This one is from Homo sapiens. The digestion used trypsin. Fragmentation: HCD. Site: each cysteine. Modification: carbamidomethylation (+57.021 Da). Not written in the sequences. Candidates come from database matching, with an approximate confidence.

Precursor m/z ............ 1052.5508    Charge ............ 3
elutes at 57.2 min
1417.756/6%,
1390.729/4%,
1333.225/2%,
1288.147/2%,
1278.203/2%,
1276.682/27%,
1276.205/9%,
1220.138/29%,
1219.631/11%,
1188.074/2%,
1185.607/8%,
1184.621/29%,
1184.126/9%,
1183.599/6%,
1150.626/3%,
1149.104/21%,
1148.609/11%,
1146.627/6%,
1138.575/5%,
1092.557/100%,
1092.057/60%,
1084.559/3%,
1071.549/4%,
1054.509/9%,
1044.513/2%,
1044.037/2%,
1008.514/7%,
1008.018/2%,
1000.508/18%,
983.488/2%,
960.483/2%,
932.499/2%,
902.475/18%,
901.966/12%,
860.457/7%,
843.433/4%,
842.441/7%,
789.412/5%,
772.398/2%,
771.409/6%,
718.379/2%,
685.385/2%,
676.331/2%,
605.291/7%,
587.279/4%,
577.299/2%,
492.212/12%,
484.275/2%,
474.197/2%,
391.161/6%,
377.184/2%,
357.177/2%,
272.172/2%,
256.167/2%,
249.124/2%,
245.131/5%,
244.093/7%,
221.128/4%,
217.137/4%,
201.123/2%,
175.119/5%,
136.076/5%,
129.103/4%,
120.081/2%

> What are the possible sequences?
{"TFQDILAAIPAPDFSGLAVIDWEAWRPR": 0.99}

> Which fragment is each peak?
120.081 F immonium, 175.119 y1, 221.128 a2, 249.124 b2, 256.167 LAA internal, 272.172 y2, 357.177 QDI internal, 377.184 b3, 391.161 FQD internal, 474.197 b4-18, 492.212 b4, 577.299 a5, 587.279 b5-18, 605.291 b5, 685.385 y5, 718.379 b6, 771.409 b7-18, 772.398 b7-17, 789.412 b7, 842.441 b8-18, 843.433 b8-17, 860.457 b8, 901.966 y15^2, 902.475 y15^2 isotope, 983.488 y7-17, 1000.508 y7, 1008.018 y17^2, 1092.057 y19^2, 1092.557 y19^2 isotope, 1148.609 y20^2, 1149.104 y20^2 isotope, 1184.126 y21^2, 1219.631 y22^2, 1220.138 y22^2 isotope

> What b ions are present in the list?
b2, b3, b4, b5, b6, b7 and b8.